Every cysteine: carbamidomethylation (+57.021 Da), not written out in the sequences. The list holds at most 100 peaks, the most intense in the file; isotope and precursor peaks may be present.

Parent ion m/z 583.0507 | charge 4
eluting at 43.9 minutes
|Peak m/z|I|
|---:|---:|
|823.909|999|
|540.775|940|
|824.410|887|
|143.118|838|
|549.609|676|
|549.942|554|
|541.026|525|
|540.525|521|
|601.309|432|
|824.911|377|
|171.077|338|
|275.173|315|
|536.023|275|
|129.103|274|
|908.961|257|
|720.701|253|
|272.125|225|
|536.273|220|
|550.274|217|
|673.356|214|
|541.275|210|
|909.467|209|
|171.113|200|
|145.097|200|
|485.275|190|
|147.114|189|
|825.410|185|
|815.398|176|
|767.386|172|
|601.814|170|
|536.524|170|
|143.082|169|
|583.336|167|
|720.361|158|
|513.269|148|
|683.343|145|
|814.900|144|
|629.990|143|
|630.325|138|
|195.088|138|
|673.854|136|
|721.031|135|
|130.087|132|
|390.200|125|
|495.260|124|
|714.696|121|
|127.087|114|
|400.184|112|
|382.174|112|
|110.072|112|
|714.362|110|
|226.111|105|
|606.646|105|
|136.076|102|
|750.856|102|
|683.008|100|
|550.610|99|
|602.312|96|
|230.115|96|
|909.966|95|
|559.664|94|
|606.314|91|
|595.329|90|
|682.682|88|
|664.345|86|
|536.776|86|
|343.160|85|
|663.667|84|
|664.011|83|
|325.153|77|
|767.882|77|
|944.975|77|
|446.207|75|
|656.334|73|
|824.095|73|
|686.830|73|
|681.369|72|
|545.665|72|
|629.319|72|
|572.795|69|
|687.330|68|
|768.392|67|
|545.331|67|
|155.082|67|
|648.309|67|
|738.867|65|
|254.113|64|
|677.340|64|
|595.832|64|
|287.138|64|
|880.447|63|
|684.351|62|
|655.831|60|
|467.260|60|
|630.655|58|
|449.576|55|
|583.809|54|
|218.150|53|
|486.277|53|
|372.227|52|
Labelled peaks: y1 +K (147.11) | y2 +A (218.15) | y3 +G (275.17) | y4 +D (390.20) | y11^2 (572.80) | y12^2 +G (601.31) | y14^2 +M[Oxidation]K (738.87) | y15^2 +G (767.39) | y16^2 +P[Oxidation] (823.91) | y16^3 (549.61) | y17^2 +L (880.45) | y18^2 +G (908.96) | y18^3 (606.31) | y19^3 +A (629.99) | y20^3 +T (663.67) | y21^3 +G (682.68) | y22^3 +P[Oxidation] (720.36) | y22^4 (540.53) | b2 +GL (171.11) | b6 (513.27) | y1-H2O (129.10) | y1-NH3 (130.09) | y5-H2O (485.28) | y7-H2O (629.32) | y16-H2O^2 (814.90) | y16-NH3^2 (815.40) | b6-H2O (495.26) | a2 (143.12) | internal P[Oxidation]G-CO (143.08) | internal P[Oxidation]G (171.08) | internal GH (195.09) | internal GTA (230.12) | internal P[Oxidation]GT-H2O (254.11) | internal P[Oxidation]GT (272.13) | internal GTAG (287.14) | internal P[Oxidation]GTA (343.16) | internal P[Oxidation]GTAG (400.18) | internal P[Oxidation]GM[Oxidation]K (446.21) | immonium H (110.07) | y5-H2O+i (486.28) | y22^4+i (540.78) | y22^4+2i (541.03) | y22^4+3i (541.28) | y16^3+i (549.94) | y16^3+2i (550.27) | y16^3+3i (550.61) | y12^2+i (601.81) | y12^2+2i (602.31) | y18^3+i (606.65) | y19^3+i (630.33) | y19^3+2i (630.66) | y22^3+i (720.70) | y22^3+2i (721.03) | y15^2+i (767.88) | y16^2+i (824.41) | y16^2+2i (824.91) | y16^2+3i (825.41) | y18^2+i (909.47) | y18^2+2i (909.97)
Call: GLP[Oxidation]GTAGLP[Oxidation]GM[Oxidation]KGHRGFSGLDGAK - probable
PTMs: oxidation on P3, oxidation on P9 and oxidation on M11
Formula: C99H161N31O32S
Mass error: +4.0 ppm
Matched intensity: 77%
Cleavages seen: 15 of 23
Order taken from the database: G1-L2, M11-K12, H14-L20

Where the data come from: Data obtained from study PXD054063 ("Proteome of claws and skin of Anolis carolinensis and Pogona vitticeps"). Species in the dataset: Anolis carolinensis and Pogona vitticeps. Sample details: material: back skin. The peptides result from digestion with trypsin. The instrument was Orbitrap Exploris 480, and the fragmentation method was HCD.